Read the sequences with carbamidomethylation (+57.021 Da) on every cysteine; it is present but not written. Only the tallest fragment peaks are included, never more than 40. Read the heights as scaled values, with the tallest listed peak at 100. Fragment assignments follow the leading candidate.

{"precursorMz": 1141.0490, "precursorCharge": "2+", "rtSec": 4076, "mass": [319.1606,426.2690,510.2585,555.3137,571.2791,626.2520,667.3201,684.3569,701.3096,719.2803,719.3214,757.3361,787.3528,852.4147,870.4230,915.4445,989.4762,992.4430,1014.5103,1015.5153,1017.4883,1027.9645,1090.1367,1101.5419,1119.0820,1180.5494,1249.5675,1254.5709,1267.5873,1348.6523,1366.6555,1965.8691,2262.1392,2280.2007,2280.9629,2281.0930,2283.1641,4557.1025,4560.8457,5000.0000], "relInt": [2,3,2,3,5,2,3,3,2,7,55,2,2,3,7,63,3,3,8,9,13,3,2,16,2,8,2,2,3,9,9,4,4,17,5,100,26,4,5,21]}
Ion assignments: y7+ = 719.3214; y9+ = 915.4445; y10+ = 1014.5103; y11+ = 1101.5419; y18++ = 992.4430; y19++ = 1027.9645; b4+ = 426.2690; b5+ = 555.3137; b6+ = 684.3569; b8+ = 870.4230; b9+ = 1017.4883; b10+ = 1180.5494; b11+ = 1267.5873; b12+ = 1366.6555; y7-H2O+ = 701.3096; y18-H2O+ = 1965.8691; b8-H2O+ = 852.4147; b11-H2O+ = 1249.5675; b12-H2O+ = 1348.6523; p+ = 2281.0930; y10+ isotope = 1015.5153
Possible identities:
1) LLAQEEGEFYSVPVPSDEGSK (0.99)
Mods: none; Elemental formula: C101H153N23O37; Precursor error: +1.6 ppm; Matched intensity: 74%; Neutral mass: 2280.083 Da; Order not shown by the fragments: G7-E8, P13-V14, P15-K21

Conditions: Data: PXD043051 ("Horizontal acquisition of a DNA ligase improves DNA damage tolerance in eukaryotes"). The sample derives from Adineta vaga. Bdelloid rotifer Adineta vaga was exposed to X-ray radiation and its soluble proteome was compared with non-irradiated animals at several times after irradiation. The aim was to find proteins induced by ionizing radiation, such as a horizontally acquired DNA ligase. Sample details: material: whole animal soluble protein extract. Digestion: trypsin. What were the spectra measured on? timsTOF Pro.